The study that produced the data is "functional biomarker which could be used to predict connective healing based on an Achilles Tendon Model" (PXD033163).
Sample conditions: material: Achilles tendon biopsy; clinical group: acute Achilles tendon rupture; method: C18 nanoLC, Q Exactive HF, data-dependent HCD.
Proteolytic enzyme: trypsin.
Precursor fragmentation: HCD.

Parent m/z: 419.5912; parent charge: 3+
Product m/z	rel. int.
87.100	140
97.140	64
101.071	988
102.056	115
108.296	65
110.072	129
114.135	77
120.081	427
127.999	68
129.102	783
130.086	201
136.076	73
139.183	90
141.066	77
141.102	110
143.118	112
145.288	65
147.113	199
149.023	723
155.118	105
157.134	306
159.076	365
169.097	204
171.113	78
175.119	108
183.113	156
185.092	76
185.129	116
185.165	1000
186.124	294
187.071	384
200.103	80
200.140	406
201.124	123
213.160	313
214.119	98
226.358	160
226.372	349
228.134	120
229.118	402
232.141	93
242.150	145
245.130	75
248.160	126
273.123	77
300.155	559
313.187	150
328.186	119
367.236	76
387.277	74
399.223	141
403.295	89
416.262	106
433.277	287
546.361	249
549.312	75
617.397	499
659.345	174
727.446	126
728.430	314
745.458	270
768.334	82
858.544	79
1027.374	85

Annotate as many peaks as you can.
147.113  y1
248.160  y2
433.277  y3
546.361  y4
617.397  y5
745.458  y6
858.544  y7
213.160  b2
328.186  b3
399.223  b4
129.102  y1-H2O
130.086  y1-NH3
727.446  y6-H2O
728.430  y6-NH3
185.165  a2
300.155  internal LDA
313.187  internal ALQ
101.071  imm. Q

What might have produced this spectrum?
1. VLDALQAIK[+57.0215]TK [very likely, 90%]

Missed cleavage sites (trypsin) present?
None were missed.

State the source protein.
Carbonic anhydrase 1 (CA1, P00915), residues 161 to 171.

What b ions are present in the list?
b2, b3 and b4.

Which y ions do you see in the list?
y1, y2, y3, y4, y5, y6 and y7.